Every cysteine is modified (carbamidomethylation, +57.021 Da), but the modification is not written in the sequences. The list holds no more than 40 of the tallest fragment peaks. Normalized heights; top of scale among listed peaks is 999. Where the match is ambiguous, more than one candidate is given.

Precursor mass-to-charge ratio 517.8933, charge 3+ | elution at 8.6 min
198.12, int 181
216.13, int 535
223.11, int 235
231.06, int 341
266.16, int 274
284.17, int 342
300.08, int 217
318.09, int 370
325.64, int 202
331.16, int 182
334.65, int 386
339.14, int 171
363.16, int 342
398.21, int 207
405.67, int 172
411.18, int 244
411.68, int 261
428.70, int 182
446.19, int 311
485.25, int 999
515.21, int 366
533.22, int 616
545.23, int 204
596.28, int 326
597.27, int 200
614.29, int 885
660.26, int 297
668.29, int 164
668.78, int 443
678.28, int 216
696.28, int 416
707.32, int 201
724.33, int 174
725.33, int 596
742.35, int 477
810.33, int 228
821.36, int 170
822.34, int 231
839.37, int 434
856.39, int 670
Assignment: SKDDSYNQESNHK (firm, 99%)
Elemental formula: C62H94N20O27 | Calculated monoisotopic mass: 1550.6597 Da | Precursor mass error: -1.1 ppm | Explained intensity: 84% | Cleavages seen: 10 of 12 | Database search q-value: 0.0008 | Protein match: Uncharacterized protein (RvY_14833-1, A0A1D1VUF8) | Taxon: Ramazzottius varieornatus | Stretches of unproven order: S1-K2, H12-K13
Explained peaks: y_4+ 485.25, y_5+ 614.29, y_7+ 856.39, b_5+ 533.22, y_6-NH3+ 725.33, b_2+ 216.13, y_6+ 742.35, y_11++ 668.78, y_7-NH3+ 839.37, b_6+ 696.28, int DDS 318.09, b_5-H2O+ 515.21, y_2+ 284.17, y_6-NH3++ 363.16, int DD 231.06, y_5-H2O+ 596.28, b_4+ 446.19, y_11-NH3++ 660.26, y_2-H2O+ 266.16, b_7+ 810.33, int DDS-H2O 300.08, b_6-H2O+ 678.28, y_3+ 398.21, y_9-NH3++ 545.23, y_5-NH3+ 597.27, b_3+ 331.16, y_7++ 428.70, b_2-H2O+ 198.12, b_7++ 405.67, int SNH 339.14, a_6+ 668.29

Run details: The study covers Ramazzottius varieornatus and Hypsibius exemplaris. Storage cells from 100 starved adults per replicate isolated in HBSS, filtered (35 µm), processed with iST kit (lysis, trypsin digestion); nanoLC C18 120 min gradient, Orbitrap Exploris 480 with FAIMS (CV -45/-60), DDA HCD. Experimental condition: material: storage cells; treatment: starved 48 h. Digested with trypsin. Instrument: Orbitrap Exploris 480; fragmentation: HCD.